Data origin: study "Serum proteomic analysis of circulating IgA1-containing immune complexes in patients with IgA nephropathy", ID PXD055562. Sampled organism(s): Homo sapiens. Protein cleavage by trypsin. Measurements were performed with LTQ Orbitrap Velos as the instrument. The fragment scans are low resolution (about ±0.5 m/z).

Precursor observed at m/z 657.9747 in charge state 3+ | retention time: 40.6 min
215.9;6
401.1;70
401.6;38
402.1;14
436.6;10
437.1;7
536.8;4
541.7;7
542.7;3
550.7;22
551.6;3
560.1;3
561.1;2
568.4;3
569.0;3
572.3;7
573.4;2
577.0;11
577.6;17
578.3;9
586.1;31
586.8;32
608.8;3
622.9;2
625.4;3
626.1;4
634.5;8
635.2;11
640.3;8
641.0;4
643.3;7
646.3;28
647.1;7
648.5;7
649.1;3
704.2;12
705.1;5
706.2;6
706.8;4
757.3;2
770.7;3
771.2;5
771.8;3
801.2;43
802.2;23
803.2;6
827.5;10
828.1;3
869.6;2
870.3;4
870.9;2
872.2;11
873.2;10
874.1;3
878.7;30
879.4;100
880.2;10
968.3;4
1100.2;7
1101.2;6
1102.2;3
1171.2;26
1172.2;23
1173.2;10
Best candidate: SQCLEDHTWAPPFPICK
Match confidence: very strong
Modifications: none; Theoretical neutral mass: 1970.9019 Da; Precursor mass error: +0.2 ppm; Bonds covered: 7 of 16; Taxon: Homo sapiens; Precursor neutral mass: 1970.902 Da; Stretches of unproven order: S1-Q2, D6-W9, P12-K17
Assigned peaks: 215.9 [b2]; 401.1 [y7++]; 436.6 [y8++]; 550.7 [b9++]; 577.0 [b10-H2O++]; 586.1 [b10++]; 635.2 [b11++]; 640.3 [y11-NH3++ or y11-H2O++]; 704.2 [y6]; 705.1 [y6 iso1]; 706.2 [y12++]; 770.7 [y13++]; 801.2 [y7]; 802.2 [y7 iso1]; 827.5 [y14++]; 872.2 [y8]; 879.4 [y15++]; 1100.2 [b9]; 1101.2 [b9 iso1]; 1171.2 [b10]; 1172.2 [b10 iso1]